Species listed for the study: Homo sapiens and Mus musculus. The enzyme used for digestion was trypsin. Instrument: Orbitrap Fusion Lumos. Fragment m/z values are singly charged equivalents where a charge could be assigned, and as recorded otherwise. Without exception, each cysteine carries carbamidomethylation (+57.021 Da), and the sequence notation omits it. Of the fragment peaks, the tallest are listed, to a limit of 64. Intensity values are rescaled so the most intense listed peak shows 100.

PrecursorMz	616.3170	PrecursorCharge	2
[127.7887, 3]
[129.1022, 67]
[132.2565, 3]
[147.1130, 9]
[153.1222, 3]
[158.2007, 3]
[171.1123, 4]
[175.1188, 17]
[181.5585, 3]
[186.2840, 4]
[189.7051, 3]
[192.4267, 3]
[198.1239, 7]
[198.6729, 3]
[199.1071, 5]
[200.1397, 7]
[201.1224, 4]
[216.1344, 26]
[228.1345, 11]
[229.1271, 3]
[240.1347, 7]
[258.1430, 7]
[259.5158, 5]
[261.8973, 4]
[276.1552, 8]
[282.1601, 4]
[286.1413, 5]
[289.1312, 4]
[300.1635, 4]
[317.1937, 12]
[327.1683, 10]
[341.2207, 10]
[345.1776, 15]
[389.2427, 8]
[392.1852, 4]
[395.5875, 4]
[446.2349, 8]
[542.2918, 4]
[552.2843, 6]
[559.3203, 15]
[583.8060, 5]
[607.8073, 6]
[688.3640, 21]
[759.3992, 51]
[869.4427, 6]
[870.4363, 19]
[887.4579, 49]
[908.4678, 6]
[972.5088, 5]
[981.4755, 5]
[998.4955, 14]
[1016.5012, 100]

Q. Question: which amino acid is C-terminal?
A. Arginine [R].

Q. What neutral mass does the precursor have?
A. Taking the proton mass 1.00728 off the m/z and then multiplying by 2 gives 1230.619 Da.

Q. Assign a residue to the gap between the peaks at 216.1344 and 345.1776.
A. Difference 129.0432, in line with glutamate (E) (residue mass 129.0426).

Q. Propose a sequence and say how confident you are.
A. SKEQAELEAAR 0.99

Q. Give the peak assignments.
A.
* 175.1188 = y1+
* 317.1937 = y3+
* 446.2349 = y4+
* 559.3203 = y5+
* 688.3640 = y6+
* 759.3992 = y7+
* 887.4579 = y8+
* 1016.5012 = y9+
* 216.1344 = b2+
* 345.1776 = b3+
* 229.1271 = y2-NH3+
* 300.1635 = y3-NH3+
* 542.2918 = y5-NH3+
* 869.4427 = y8-H2O+
* 870.4363 = y8-NH3+
* 998.4955 = y9-H2O+
* 198.1239 = b2-H2O+
* 199.1071 = b2-NH3+
* 327.1683 = b3-H2O+
* 607.8073 = prec-NH3++
* 240.1347 = internal KE-H2O
* 258.1430 = internal KE

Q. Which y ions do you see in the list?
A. y1, y3, y4, y5, y6, y7, y8 and y9.

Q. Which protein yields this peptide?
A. Plectin (PLEC, Q15149, Homo sapiens), residues 2098 to 2108; number of other genes with the same peptide: 1.